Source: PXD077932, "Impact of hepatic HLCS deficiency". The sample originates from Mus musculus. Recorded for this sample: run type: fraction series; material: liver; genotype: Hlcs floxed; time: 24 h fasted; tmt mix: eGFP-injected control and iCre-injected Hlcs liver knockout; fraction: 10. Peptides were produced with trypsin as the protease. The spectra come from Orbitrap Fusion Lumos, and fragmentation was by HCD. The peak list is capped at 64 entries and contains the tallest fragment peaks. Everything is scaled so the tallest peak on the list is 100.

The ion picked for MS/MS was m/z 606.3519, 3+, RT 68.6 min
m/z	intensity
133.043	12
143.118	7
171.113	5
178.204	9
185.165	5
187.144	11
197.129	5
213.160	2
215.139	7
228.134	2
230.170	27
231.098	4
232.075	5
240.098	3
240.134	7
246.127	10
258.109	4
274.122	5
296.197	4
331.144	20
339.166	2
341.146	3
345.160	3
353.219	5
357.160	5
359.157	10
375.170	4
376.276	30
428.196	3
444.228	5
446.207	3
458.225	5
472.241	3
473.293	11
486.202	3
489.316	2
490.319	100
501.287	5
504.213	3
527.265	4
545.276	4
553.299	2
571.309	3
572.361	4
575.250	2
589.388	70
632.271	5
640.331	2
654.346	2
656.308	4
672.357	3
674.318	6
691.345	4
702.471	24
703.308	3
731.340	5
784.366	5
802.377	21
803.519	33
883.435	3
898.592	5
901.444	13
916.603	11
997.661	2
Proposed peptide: VAC[+57.0215]ITEQVLTLVNK[+229.1629] (0.99)
PTMs: carbamidomethylation on C3 and a TMT 6/10/11-plex tag on K14
Elemental formula: C77[13C]4H142N19[15N]O24S
Error: +0.4 ppm
Explained intensity: 87%
Backbone bonds with an ion: 12 of 13
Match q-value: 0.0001
From protein: Dolichyl-diphosphooligosaccharide--protein glycosyltransferase subunit 1 (Rpn1, Q91YQ5)
Residues: 476-489
Organism: Mus musculus
Neutral mass: 1816.034 Da
Order not fixed by the main ion series: V1-A2
Matched peaks:
- y2, 490.319
- y3, 589.388
- y5, 803.519
- y1, 376.276
- cleaved tag, 230.170
- y4, 702.471
- b7, 802.377
- b3, 331.144
- b8, 901.444
- immonium C(cam), 133.043
- y2-NH3, 473.293
- y6, 916.603
- internal IT-CO, 187.144
- internal TEQ, 359.157
- internal C[+57.0215]I-CO, 246.127
- internal IT, 215.139
- a2, 143.118
- b6, 674.318
- internal IT-H2O, 197.129
- b4, 444.228
- y6-H2O, 898.592
- internal TEQV, 458.225
- internal AC[+57.0215], 232.075
- internal C[+57.0215]I, 274.122
- internal C[+57.0215]IT-H2O, 357.160
- internal VL-CO, 185.165
- b2, 171.113
- b7-H2O, 784.366
- b6-H2O, 656.308
- b5-H2O, 527.265
- internal TE, 231.098
- internal EQ, 258.109
- b5, 545.276
- internal C[+57.0215]IT, 375.170
- b8-H2O, 883.435
- internal ITEQ, 472.241
- internal AC[+57.0215]I, 345.160
- internal EQ-H2O, 240.098
- internal C[+57.0215]ITE, 504.213
- internal TEQ-H2O, 341.146
- internal AC[+57.0215]IT, 446.207
- y7-H2O, 997.661
- internal VL, 213.160
- internal QV, 228.134